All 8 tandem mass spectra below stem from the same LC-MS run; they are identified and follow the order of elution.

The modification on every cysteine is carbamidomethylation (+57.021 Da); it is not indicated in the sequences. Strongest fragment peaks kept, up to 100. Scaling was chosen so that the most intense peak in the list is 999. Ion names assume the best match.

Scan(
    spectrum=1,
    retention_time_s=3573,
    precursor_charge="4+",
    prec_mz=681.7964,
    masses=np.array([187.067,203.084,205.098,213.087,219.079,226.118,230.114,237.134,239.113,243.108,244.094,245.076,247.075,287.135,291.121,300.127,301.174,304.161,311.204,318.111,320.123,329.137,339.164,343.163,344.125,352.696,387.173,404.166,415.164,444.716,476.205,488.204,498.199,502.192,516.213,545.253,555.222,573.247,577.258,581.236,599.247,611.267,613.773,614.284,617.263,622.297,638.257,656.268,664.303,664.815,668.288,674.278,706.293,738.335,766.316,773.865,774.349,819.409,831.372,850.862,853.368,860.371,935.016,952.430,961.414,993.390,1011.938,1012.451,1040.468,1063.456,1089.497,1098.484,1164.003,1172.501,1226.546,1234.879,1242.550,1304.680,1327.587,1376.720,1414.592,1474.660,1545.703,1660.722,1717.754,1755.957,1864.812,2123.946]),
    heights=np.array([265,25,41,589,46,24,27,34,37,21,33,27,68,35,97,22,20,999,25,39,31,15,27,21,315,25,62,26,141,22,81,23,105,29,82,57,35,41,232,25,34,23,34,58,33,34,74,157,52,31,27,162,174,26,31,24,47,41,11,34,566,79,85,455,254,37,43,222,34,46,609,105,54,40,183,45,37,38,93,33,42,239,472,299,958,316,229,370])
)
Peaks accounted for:
  304.161 y2 +ER
  476.205 y4 +GD
  577.258 y5 +T
  706.293 y6 +E
  853.368 y7 +F
  952.430 y8 +V
  1089.497 y9 +H
  545.253 y9^2
  1226.546 y10 +H
  613.773 y10^2
  1327.587 y11 +T
  664.303 y11^2
  1474.660 y12 +F
  1545.703 y13 +A
  1660.722 y14 +D
  1717.754 y15 +G
  573.247 y15^3
  1864.812 y16 +F
  961.414 y17^2 +G
  1011.938 y18^2 +T
  2123.946 y19 +T
  187.067 b2 +GE
  287.135 y2-NH3
  850.862 y15-NH3^2
  203.084 int(MA)
  205.098 int(GF)
  213.087 int(PD)
  219.079 int(DM-CO)
  237.134 int(HV)
  239.113 int(TH)
  245.076 int(DE)
  247.075 int(DM)
  318.111 int(DMA)
  320.123 int(FGD)
  344.125 int(PDM)
  415.164 int(PDMA)
  516.213 int(PDMAT)
Top hit: GEPDMATTGFGDAFTHHVFETGDER, probability 99%
Theoretical neutral mass: 2723.1558 Da; Mass error: +0.3 ppm; Matched intensity: 75%; Source protein: Uncharacterized protein (SMACR_04591, A0A8S9A4V3); Protein's organism: Sordaria macrospora; Observed mass: 2723.156 Da

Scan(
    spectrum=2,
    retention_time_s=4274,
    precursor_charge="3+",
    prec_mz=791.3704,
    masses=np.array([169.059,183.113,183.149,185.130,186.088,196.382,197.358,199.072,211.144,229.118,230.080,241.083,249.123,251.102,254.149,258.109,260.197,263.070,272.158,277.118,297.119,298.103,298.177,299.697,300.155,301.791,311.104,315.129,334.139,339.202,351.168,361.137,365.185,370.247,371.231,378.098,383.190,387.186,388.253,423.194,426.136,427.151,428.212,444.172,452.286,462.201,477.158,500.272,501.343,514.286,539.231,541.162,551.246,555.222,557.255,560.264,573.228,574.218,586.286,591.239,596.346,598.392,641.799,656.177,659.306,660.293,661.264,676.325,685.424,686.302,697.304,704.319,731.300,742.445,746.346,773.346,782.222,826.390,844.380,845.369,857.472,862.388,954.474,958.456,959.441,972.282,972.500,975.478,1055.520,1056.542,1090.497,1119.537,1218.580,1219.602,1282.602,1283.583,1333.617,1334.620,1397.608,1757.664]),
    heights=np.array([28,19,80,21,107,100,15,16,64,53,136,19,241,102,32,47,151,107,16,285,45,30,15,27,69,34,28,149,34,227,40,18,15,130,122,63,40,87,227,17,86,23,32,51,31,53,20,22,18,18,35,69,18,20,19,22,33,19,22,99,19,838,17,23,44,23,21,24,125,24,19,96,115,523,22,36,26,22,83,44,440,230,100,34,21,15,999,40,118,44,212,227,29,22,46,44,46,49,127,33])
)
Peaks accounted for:
  260.197 y2 +LK
  388.253 y3 +Q
  501.343 y4 +I
  598.392 y5 +P
  299.697 y5^2
  685.424 y6 +S
  742.445 y7 +G
  857.472 y8 +D
  972.500 y9 +D
  1119.537 y10 +M[Oxidation]
  560.264 y10^2
  1282.602 y11 +Y
  641.799 y11^2
  1397.608 y12 +D
  277.118 b2 +FE
  334.139 b3 +G
  462.201 b4 +Q
  591.239 b5 +E
  704.319 b6 +L
  862.388 b8 +SA
  975.478 b9 +I
  1090.497 b10 +D
  370.247 y3-H2O
  371.231 y3-NH3
  954.474 y9-H2O
  1333.617 y12-CH4SO
  826.390 y15-NH3^2
  573.228 b5-H2O
  574.218 b5-NH3
  686.302 b6-H2O
  773.346 b7-H2O
  844.380 b8-H2O
  845.369 b8-NH3
  958.456 b9-NH3
  1757.664 b16-NH3
  249.123 a2
  676.325 a6
  183.149 int(PI-CO)
  185.130 int(AI)
  186.088 int(GQ)
  211.144 int(PI)
  229.118 int(ID)
  254.149 int(LSA-H2O)
  258.109 int(QE)
  263.070 int(M[Oxidation]D)
  272.158 int(LSA)
  297.119 int(EGQ-H2O)
  298.177 int(SPI)
  300.155 int(AID)
  311.104 int(YM[Oxidation])
  315.129 int(EGQ)
  339.202 int(PIQ)
  378.098 int(M[Oxidation]DD)
  387.186 int(SAID)
  428.212 int(GQEL)
  444.172 int(EGQE)
  452.286 int(PIQL)
  541.162 int(DYM[Oxidation]D)
  1334.620 y12-CH4SO M+1
Top hit: FEGQELSAIDYM[Oxidation]DDGSPIQLK, probability 99%
Theoretical neutral mass: 2371.0890 Da; Mass error: +0.2 ppm; Matched intensity: 83%; Source protein: 5-oxoprolinase (SMACR_03136, A0A8S8ZXX1); Protein's organism: Sordaria macrospora; Observed mass: 2371.089 Da

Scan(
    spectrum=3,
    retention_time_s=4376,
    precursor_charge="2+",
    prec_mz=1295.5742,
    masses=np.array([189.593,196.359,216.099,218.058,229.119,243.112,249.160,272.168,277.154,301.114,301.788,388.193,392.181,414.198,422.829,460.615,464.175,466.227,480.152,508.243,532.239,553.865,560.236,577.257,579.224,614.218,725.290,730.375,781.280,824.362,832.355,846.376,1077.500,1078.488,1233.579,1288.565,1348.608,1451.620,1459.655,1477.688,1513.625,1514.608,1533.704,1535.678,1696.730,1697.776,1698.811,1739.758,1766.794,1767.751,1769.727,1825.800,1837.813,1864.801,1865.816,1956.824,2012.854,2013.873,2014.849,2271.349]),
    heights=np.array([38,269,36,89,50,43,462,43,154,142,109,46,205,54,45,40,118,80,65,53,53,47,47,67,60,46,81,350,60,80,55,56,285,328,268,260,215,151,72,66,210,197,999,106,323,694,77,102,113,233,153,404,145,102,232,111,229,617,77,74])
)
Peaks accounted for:
  508.243 y5
  725.290 y7 +GC
  824.362 y8 +V
  1077.500 y11 +PGV
  1348.608 y13 +DR
  1533.704 y15 +GQ
  1825.800 y17 +EY
  1956.824 y18 +M
  2013.873 y19 +G
  277.154 b2 +YL
  392.181 b3 +D
  577.257 b5 +GQ
  1513.625 b13
  1766.794 b16 +PGV
  1865.816 b17 +V
  1459.655 y14-NH3
  560.236 b5-NH3
  249.160 a2
  218.058 int(GC)
  229.119 int(LD)
  301.114 int(DGQ)
  414.198 int(LDGQ)
  464.175 int(YGQD)
  480.152 int(GCFD)
Top hit: YLDGQGMEYGQDRPGVVGCFDGGL, probability 90%
Theoretical neutral mass: 2589.1264 Da; Mass error: +2.9 ppm; Matched intensity: 49%; Source protein: DUF7907 domain-containing protein (SMACR_09233, A0A8S8ZDT7); Protein's organism: Sordaria macrospora; Observed mass: 2589.134 Da

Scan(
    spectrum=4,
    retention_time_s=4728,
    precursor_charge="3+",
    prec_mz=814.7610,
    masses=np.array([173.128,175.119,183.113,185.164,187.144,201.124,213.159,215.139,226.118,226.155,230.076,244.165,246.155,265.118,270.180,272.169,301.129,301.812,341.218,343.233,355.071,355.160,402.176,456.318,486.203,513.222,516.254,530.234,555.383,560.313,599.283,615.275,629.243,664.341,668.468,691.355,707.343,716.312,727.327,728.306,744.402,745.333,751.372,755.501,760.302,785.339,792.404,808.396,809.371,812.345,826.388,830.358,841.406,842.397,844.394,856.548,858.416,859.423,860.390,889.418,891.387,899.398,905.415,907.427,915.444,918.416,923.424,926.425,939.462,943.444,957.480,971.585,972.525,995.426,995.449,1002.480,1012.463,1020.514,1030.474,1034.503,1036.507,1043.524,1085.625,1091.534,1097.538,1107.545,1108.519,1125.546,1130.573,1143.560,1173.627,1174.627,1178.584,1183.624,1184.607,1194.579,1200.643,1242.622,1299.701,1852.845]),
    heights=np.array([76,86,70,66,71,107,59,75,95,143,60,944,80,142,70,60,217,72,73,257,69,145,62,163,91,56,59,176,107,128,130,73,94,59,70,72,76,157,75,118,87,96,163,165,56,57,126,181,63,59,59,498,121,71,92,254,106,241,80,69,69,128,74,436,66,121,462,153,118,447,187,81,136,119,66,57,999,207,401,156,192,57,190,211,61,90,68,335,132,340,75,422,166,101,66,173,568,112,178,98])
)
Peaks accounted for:
  244.165 y2 +PK
  343.233 y3 +V
  456.318 y4 +L
  555.383 y5 +V
  668.468 y6 +L
  755.501 y7 +S
  856.548 y8 +T
  971.585 y9 +D
  1085.625 y10 +N
  1200.643 y11 +D
  1299.701 y12 +V
  301.129 b2 +YH
  402.176 b3 +T
  530.234 b4 +Q
  716.312 b5 +W
  830.358 b6 +N
  943.444 b7 +L
  1030.474 b8 +S
  1143.560 b9 +L
  1242.622 b10 +V
  844.394 b14^2
  226.155 y2-H2O
  1183.624 y11-NH3
  812.345 b6-H2O
  1012.463 b8-H2O
  1125.546 b9-H2O
  1091.534 b19-NH3^2
  915.444 a7
  1002.480 a8
  173.128 int(LS-CO)
  183.113 int(LS-H2O)
  185.164 int(LV-CO)
  201.124 int(LS)
  213.159 int(LV)
  230.076 int(DN)
Top hit: YHTQWNLSLVDNDTSLVLVPK, probability 99%
Theoretical neutral mass: 2441.2591 Da; Mass error: +0.9 ppm; Matched intensity: 51%; Source protein: Phytanoyl-CoA dioxygenase family protein (SMACR_03481, A0A8S8ZXQ5); Protein's organism: Sordaria macrospora; Observed mass: 2441.261 Da
Apparently also in the isolation window: EYPQEM[Oxidation]ISTGISAIDTMNSIAR (3+, m/z 815.05): y1 175.119, y2 246.155, y5 560.313, y6 691.355, y7 792.404, y8 907.427, y9 1020.514, y11 1178.584

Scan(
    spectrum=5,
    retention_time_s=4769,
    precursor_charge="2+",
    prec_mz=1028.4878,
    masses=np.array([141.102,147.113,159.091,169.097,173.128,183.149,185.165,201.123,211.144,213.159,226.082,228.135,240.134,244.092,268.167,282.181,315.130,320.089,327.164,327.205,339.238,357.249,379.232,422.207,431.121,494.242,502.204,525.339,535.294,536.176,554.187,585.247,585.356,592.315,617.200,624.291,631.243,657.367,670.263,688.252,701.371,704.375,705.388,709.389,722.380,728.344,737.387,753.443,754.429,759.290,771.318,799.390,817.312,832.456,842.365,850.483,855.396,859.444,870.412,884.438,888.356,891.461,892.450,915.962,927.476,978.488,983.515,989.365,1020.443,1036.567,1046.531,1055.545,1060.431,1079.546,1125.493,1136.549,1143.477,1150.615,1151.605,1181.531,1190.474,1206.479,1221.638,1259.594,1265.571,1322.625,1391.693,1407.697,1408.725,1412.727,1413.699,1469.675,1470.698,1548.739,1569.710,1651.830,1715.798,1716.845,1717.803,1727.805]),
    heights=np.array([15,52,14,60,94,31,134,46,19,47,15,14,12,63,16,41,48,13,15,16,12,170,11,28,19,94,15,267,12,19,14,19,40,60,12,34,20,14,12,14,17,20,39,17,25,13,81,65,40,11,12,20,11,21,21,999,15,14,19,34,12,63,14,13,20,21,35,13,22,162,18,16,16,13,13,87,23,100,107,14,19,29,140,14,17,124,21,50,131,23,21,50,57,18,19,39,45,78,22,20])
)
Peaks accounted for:
  147.113 y1 +K
  357.249 y3 +PI
  525.339 y5 +PA
  753.443 y7 +PM
  850.483 y8 +P
  1036.567 y9 +W
  1150.615 y10 +N
  1221.638 y11 +A
  1407.697 y12 +W
  704.375 y12^2
  201.123 b2 +TV
  1206.479 b10
  339.238 y3-H2O
  855.396 y15-NH3^2
  585.247 b6-CH4SO
  631.243 b6-H2O
  817.312 b7-H2O
  842.365 b8-CH4SO
  888.356 b8-H2O
  173.128 a2
  141.102 int(PA-CO)
  169.097 int(PA)
  183.149 int(PI-CO)
  211.144 int(PI)
  282.181 int(API)
  320.089 int(DGM[Oxidation])
  379.232 int(PAPI)
  494.242 int(PPMPA)
  159.091 Imm-W
Top hit: TVEDGM[Oxidation]WANWPPMPAPIK, probability 99%
Theoretical neutral mass: 2054.9594 Da; Mass error: +0.8 ppm; Matched intensity: 54%; Source protein: Hemerythrin-like domain-containing protein (SMACR_01557, A0A8S8ZWT3); Protein's organism: Sordaria macrospora; Observed mass: 2054.961 Da

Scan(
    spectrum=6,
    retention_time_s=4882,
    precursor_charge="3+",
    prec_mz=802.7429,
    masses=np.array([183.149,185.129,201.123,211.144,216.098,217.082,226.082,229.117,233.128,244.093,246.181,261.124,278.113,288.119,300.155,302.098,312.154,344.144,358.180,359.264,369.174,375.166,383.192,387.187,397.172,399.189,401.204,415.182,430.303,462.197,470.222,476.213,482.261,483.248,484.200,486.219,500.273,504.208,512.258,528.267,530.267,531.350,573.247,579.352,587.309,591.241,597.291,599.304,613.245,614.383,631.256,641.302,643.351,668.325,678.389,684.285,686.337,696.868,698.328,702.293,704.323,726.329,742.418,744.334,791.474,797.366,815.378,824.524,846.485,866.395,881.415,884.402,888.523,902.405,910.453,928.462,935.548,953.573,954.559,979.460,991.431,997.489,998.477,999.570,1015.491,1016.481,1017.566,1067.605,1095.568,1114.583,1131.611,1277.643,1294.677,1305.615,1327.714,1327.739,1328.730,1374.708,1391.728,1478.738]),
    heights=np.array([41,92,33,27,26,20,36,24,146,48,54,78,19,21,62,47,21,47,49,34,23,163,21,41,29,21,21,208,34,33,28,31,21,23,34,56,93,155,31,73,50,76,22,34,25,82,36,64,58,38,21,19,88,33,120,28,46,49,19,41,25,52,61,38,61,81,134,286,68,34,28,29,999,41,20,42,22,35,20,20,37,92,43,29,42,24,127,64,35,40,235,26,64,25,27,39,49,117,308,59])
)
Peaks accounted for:
  246.181 y2 +VK
  359.264 y3 +L
  430.303 y4 +A
  531.350 y5 +T
  678.389 y6 +M[Oxidation]
  791.474 y7 +I
  888.523 y8 +P
  1017.566 y9 +E
  1131.611 y10 +N
  1294.677 y11 +Y
  1391.728 y12 +P
  185.129 b2 +LA
  300.155 b3 +D
  415.182 b4 +D
  528.267 b5 +I
  599.304 b6 +A
  686.337 b7 +S
  815.378 b8 +E
  928.462 b9 +L
  1015.491 b10 +S
  614.383 y6-CH4SO
  824.524 y8-CH4SO
  953.573 y9-CH4SO
  1067.605 y10-CH4SO
  1114.583 y10-NH3
  1277.643 y11-NH3
  1374.708 y12-NH3
  397.172 b4-H2O
  668.325 b7-H2O
  797.366 b8-H2O
  910.453 b9-H2O
  997.489 b10-H2O
  387.187 a4
  500.273 a5
  183.149 int(PI-CO)
  201.123 int(LS)
  211.144 int(PI)
  216.098 int(NE-CO)
  217.082 int(SE)
  226.082 int(NE-H2O)
  229.117 int(DI)
  233.128 int(PY-CO)
  244.093 int(NE)
  261.124 int(PY)
  278.113 int(YN)
  288.119 int(ASE)
  302.098 int(ADD)
  344.144 int(DDI)
  358.180 int(PIM[Oxidation])
  375.166 int(PYN)
  401.204 int(IASE)
  462.197 int(SPYN)
  504.208 int(PYNE)
  530.267 int(PIM[Oxidation]TA)
  643.351 int(PIM[Oxidation]TAL)
Top hit: LADDIASELSPYNEPIM[Oxidation]TALVK, probability 99%
Theoretical neutral mass: 2405.2036 Da; Mass error: +1.4 ppm; Matched intensity: 76%; Source protein: Importin N-terminal domain-containing protein (SMACR_03371, A0A8S8ZXC8); Protein's organism: Sordaria macrospora; Observed mass: 2405.207 Da

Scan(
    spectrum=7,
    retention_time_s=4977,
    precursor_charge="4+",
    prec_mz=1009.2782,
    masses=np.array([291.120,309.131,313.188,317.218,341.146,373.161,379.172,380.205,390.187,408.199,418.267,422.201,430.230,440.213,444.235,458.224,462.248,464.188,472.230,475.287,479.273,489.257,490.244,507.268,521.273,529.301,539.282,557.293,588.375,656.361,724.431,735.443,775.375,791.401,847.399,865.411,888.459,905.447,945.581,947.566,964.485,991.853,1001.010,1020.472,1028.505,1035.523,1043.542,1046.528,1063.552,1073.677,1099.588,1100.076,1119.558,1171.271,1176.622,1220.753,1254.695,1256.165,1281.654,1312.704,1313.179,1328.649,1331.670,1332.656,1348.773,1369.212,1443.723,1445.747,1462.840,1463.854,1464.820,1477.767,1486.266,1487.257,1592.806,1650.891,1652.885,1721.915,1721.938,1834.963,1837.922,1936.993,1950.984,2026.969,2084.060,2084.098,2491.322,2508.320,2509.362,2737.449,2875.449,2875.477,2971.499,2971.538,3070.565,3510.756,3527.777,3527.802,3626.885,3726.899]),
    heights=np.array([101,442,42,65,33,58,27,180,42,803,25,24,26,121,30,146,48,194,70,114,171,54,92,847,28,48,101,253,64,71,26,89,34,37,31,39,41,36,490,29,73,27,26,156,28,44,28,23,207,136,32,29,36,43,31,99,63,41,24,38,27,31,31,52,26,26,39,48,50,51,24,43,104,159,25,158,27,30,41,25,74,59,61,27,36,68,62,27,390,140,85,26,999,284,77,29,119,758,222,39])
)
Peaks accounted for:
  317.218 y3 +IGK
  418.267 y4 +T
  475.287 y5 +G
  588.375 y6 +L
  735.443 y7 +F
  945.581 y9 +PI
  1073.677 y10 +K
  1220.753 y11 +F
  1348.773 y12 +Q
  1462.840 y13 +N
  1650.891 y15 +GM
  1721.938 y16 +A
  1936.993 y18 +TN
  2084.098 y19 +F
  2508.320 y23
  1254.695 y23^2
  2737.449 y25 +ND
  1369.212 y25^2
  2971.538 y27 +PH
  1486.266 y27^2
  3070.565 y28 +V
  3527.802 y33
  1176.622 y33^3
  3626.885 y34 +V
  309.131 b3 +GHN
  408.199 b4 +V
  507.268 b5 +V
  865.411 b9
  964.485 b10 +V
  1063.552 b11 +V
  1837.922 b18
  1950.984 b19 +L
  1100.076 b21^2 +FT
  2491.322 y23-NH3
  1477.767 y27-NH3^2
  3510.756 y33-NH3
  291.120 b3-H2O
  390.187 b4-H2O
  489.257 b5-H2O
  490.244 b5-NH3
  847.399 b9-H2O
  1046.528 b11-NH3
  380.205 a4
  479.273 a5
  313.188 int(NVV)
  458.224 int(PSSSV)
  464.188 int(PHND)
  557.293 int(PSSSVV)
  1463.854 y13 M+1
Top hit: GHNVVPSSSVVPHNDPTLLFTNAGMNQFKPIFLGTIGK, probability 98%
Theoretical neutral mass: 4033.0884 Da; Mass error: -1.2 ppm; Matched intensity: 67%; Source protein: Alanine--tRNA ligase (ALA1, A0A8S8ZG11); Protein's organism: Sordaria macrospora; Observed mass: 4033.084 Da

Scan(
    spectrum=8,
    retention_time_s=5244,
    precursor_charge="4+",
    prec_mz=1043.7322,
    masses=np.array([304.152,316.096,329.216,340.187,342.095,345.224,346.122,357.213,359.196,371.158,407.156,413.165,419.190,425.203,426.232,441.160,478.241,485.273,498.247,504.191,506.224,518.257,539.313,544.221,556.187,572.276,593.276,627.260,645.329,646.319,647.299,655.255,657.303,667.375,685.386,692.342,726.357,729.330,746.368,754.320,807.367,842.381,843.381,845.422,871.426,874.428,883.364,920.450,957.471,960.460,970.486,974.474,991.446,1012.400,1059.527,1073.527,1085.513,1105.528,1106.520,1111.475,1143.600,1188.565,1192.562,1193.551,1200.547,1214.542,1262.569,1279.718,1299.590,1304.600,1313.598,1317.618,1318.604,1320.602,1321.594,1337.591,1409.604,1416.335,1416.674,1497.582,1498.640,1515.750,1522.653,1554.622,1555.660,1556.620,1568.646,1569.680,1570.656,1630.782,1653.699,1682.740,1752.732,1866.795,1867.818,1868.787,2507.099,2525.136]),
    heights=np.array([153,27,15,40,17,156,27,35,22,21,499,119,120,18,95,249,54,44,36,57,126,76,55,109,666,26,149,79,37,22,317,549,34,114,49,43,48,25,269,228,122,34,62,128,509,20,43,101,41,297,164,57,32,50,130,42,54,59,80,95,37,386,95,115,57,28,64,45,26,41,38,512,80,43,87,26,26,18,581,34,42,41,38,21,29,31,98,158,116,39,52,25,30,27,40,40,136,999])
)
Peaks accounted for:
  345.224 y3 +LGR
  645.329 y6 +NAD
  871.426 y8 +PE
  970.486 y9 +V
  1085.513 y10 +D
  1200.547 y11 +D
  1337.591 y12 +H
  1568.646 y14 +AC
  1867.818 y16 +WI
  1262.569 y22^2
  357.213 b4
  485.273 b5 +Q
  685.386 b7 +SI
  974.474 b10 +SSD
  1073.527 b11 +V
  1188.565 b12 +D
  1320.602 y12-NH3
  1111.475 y19-NH3^2
  2507.099 y22-NH3
  667.375 b7-H2O
  1630.782 b16-H2O
  329.216 a4
  340.187 int(ELP)
  346.122 int(SEE)
  544.221 int(PTSEE)
  657.303 int(PTSEEI)
Top hit: TAALQSISSDVDMSELPTSEEIWIACHDDVPENADLGR, probability 90%
Theoretical neutral mass: 4170.8998 Da; Mass error: -0.0 ppm; Matched intensity: 22%; Source protein: eIF-2-alpha kinase activator GCN1 (SMACR_07644, A0A8S8ZWV6); Protein's organism: Sordaria macrospora; Observed mass: 4170.900 Da
Apparently also in the isolation window: DQYVPEISALDFTQNSESGQLDVDTETK (3+, m/z 1043.82): b3 407.156, b4 506.224, y5 593.276, y6 692.342, y7 807.367, y8 920.450, y10 1105.528, y11 1192.562

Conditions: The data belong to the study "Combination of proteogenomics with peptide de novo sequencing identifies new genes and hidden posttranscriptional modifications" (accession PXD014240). Material from Sordaria macrospora was analysed. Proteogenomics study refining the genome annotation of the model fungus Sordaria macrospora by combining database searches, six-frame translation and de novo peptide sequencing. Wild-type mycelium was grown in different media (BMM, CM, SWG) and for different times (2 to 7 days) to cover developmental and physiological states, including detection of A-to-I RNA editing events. The sample: strain: R19027 (wild type); genotype: wild type; genome: PRJNA391581; material: mycelium; time: 7 days; medium: BMM liquid medium; method: trypsin digestion, pH 8. The digest was prepared with trypsin.